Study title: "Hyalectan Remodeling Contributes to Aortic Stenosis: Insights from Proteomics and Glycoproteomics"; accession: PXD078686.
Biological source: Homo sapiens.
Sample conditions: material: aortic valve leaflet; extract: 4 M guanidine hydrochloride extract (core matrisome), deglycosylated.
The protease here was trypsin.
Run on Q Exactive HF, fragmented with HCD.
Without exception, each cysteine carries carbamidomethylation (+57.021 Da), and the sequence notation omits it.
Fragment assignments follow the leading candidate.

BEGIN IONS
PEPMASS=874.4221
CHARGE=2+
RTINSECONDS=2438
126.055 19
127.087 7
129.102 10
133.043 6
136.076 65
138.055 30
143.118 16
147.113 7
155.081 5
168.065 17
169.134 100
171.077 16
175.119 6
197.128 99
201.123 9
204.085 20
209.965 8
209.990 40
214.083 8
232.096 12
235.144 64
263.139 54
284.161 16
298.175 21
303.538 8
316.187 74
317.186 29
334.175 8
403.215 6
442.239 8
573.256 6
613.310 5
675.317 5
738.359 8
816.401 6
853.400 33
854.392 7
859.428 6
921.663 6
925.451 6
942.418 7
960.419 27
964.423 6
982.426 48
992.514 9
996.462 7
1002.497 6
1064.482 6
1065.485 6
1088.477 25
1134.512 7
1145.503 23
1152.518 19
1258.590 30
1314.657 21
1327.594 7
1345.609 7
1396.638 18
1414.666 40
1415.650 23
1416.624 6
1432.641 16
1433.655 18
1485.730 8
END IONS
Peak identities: 316.187 is y3 +PVT | 403.215 is y4 +S | 1414.666 is y13 | 1485.730 is y14 +A | 263.139 is b2 +VY | 334.175 is b3 +A | 960.419 is b8 | 1088.477 is b9 +Q | 1145.503 is b10 +G | 573.256 is b10++ | 1258.590 is b11 +L | 1345.609 is b12 +S | 1432.641 is b13 +S | 201.123 is y2-H2O | 298.175 is y3-H2O | 1396.638 is y13-H2O | 942.418 is b8-H2O | 1327.594 is b12-H2O | 1415.650 is b13-NH3 | 235.144 is a2 | 169.134 is PV-CO internal | 197.128 is PV internal | 284.161 is SPV internal | 133.043 is imm. C(cam) | 136.076 is imm. Y | 1433.655 is b13 M+1
Candidate peptides:
* VYACEVTHQGLSSPVT, probability 99%
Monoisotopic mass: 1746.8247 Da
Mass error: +2.8 ppm
Backbone bonds with an ion: 8 of 15
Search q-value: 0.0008
Neutral mass: 1746.830 Da